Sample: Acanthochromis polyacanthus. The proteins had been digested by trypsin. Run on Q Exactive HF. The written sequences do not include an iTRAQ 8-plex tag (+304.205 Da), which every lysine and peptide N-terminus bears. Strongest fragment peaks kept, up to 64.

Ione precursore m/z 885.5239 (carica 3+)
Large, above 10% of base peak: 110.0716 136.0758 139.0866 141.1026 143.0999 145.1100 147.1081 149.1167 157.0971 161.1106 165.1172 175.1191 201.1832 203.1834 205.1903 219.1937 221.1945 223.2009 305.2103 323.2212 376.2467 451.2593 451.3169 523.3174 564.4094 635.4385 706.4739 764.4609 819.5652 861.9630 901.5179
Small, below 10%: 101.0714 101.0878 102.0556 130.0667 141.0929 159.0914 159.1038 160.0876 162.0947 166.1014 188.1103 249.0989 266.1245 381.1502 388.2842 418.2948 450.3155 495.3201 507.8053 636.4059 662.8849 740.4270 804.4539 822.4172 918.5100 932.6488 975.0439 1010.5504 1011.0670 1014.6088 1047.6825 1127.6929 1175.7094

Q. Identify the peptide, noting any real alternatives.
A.
- AFLQHILSQHQDLLAAIK 0.99

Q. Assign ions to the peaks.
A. 101.0714 imm Q, 110.0716 imm H, 305.2103 whole tag, 376.2467 b1, 381.1502 int(HQD), 451.2593 b5^2, 451.3169 y1, 495.3201 a2, 507.8053 b6^2, 523.3174 b2, 564.4094 y2, 635.4385 y3, 636.4059 b3, 662.8849 b9-H2O^2, 706.4739 y4, 740.4270 b10^2, 764.4609 b4, 804.4539 b11^2, 819.5652 y5, 861.9630 b12^2, 901.5179 b5, 918.5100 b13^2, 932.6488 y6, 975.0439 b14^2, 1010.5504 b15^2, 1014.6088 b6, 1047.6825 y7, 1127.6929 b7, 1175.7094 y8

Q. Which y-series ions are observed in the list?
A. y1, y2, y3, y4, y5, y6, y7 and y8.